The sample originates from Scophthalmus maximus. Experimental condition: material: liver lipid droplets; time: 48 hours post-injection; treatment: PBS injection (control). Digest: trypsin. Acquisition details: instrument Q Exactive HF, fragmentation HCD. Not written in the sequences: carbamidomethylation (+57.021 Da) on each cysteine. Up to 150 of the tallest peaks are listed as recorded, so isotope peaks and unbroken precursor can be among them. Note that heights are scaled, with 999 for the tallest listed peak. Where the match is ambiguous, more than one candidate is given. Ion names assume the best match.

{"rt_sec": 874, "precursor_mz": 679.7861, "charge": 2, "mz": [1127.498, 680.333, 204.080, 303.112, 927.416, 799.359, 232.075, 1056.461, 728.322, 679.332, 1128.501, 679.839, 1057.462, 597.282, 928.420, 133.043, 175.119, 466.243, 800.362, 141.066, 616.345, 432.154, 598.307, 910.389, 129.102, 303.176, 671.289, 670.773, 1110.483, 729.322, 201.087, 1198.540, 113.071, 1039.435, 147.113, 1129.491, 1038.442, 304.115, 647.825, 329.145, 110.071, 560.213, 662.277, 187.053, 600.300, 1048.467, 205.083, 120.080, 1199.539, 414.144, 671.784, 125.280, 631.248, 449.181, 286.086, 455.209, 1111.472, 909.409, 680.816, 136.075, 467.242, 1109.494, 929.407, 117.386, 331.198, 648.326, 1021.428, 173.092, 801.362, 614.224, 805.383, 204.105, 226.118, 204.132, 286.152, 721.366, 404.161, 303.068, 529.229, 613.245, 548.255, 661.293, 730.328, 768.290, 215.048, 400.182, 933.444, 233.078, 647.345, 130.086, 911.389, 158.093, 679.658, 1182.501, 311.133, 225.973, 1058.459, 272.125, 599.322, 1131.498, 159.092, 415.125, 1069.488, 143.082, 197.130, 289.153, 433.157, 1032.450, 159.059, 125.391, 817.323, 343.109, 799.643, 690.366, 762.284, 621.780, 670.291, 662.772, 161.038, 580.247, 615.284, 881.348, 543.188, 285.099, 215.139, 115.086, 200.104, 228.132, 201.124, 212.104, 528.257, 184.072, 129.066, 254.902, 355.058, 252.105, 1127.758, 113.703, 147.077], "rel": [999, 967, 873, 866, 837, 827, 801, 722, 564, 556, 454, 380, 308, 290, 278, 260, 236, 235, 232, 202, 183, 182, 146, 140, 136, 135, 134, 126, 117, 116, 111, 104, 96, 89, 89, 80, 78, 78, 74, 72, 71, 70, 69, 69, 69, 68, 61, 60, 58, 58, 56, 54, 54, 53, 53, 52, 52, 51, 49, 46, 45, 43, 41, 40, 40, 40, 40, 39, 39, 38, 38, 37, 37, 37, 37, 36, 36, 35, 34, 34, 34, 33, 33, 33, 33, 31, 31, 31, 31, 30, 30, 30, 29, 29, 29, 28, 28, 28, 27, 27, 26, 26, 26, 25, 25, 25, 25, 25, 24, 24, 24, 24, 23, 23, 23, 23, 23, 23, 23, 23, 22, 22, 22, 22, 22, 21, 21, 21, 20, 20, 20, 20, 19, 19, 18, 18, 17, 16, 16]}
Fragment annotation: y1 = 175.119; y2 = 303.176; y3 = 466.243; y4 = 597.282; y5 = 728.322; y6 = 799.359; y6 2+ = 400.182; y7 = 927.416; y8 = 1056.461; y9 = 1127.498; y10 = 1198.540; b2 = 232.075; b3 = 303.112; b4 = 432.154; b5 = 560.213; b6 = 631.248; b7 = 762.284; y1-NH3 = 158.093; y2-NH3 = 286.152; y7-NH3 = 910.389; y8-H2O = 1038.442; y8-NH3 = 1039.435; y9-H2O = 1109.494; b3-H2O = 285.099; b4-H2O = 414.144; b5-NH3 = 543.188; b6-H2O = 613.245; b6-NH3 = 614.224; a1 = 133.043; a2 = 204.080; a4 = 404.161; internal-AA-CO = 115.086; internal-AA = 143.082; internal-AE-CO = 173.092; internal-QA = 200.104; internal-AE = 201.087; internal-AAE = 272.125; internal-AEQ-H2O = 311.133; internal-AEQ = 329.145; immonium Y = 136.075; a2 iso1 = 205.083; b2 iso1 = 233.078; b3 iso1 = 304.115; b4 iso1 = 433.157; y3 iso1 = 467.242; y5 iso1 = 729.322; y5 iso2 = 730.328; y6 iso1 = 800.362; y6 iso2 = 801.362; y7-NH3 iso1 = 911.389; y7 iso1 = 928.420; y8 iso1 = 1057.462; y8 iso2 = 1058.459; y9 iso1 = 1128.501; y10 iso1 = 1199.539
Matches:
1. CAAEQAMMYQR (0.99)
Formula: C54H87N17O18S3
Theoretical neutral mass: 1357.5577 Da
Bond coverage: 10 of 10
Observed mass: 1357.558 Da